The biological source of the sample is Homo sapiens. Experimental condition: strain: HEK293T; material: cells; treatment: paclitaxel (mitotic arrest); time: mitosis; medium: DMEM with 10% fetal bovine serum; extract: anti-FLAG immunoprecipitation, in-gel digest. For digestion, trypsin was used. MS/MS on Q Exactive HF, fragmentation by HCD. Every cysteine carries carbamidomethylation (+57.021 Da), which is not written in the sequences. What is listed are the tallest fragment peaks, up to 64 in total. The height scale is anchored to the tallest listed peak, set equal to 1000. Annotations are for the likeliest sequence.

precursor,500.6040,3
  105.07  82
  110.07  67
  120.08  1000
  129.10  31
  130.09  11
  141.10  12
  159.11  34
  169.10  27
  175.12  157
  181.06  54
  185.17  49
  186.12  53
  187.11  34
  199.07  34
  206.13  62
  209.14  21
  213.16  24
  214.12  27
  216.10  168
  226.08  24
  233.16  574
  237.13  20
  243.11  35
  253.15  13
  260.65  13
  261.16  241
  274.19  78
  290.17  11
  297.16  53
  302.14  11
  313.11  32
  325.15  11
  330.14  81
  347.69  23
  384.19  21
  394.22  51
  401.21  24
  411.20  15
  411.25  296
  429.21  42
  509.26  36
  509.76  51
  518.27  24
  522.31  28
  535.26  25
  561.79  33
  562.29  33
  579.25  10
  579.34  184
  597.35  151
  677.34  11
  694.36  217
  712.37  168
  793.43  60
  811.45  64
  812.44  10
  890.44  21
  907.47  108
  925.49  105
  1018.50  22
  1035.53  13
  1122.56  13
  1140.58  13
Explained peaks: no ion series assigned
Sequence: not identified